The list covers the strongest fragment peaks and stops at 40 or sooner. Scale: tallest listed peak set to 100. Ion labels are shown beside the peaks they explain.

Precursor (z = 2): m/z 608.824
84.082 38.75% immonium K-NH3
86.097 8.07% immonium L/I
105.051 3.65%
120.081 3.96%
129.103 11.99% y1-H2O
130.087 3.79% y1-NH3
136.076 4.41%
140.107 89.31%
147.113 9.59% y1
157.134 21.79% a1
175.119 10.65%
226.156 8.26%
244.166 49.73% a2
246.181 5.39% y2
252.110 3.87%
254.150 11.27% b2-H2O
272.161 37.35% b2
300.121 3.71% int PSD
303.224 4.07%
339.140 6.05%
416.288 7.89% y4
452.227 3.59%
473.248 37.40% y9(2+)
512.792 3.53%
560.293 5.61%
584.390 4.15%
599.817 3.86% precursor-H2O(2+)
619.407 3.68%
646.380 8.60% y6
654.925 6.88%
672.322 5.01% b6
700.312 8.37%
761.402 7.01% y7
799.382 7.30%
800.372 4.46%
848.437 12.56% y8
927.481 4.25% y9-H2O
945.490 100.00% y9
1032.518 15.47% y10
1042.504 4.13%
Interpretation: K[Propionyl]SPSDTEGLVK
Conf.: good
Theoretical neutral mass: 1215.6347 Da
Bonds covered: 9 of 10
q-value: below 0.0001
Taxon: Homo sapiens
Measured neutral mass: 1215.633 Da
Residues whose order the peaks leave open: G8-L9

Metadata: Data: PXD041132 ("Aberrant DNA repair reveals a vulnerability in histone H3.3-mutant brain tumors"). Sample organism: Homo sapiens. Recorded for this sample: strain: U2OS; material: cells (histone gel bands from total extract). Cleavage enzyme: trypsin. The spectra come from Q Exactive HF, and fragmentation was by HCD.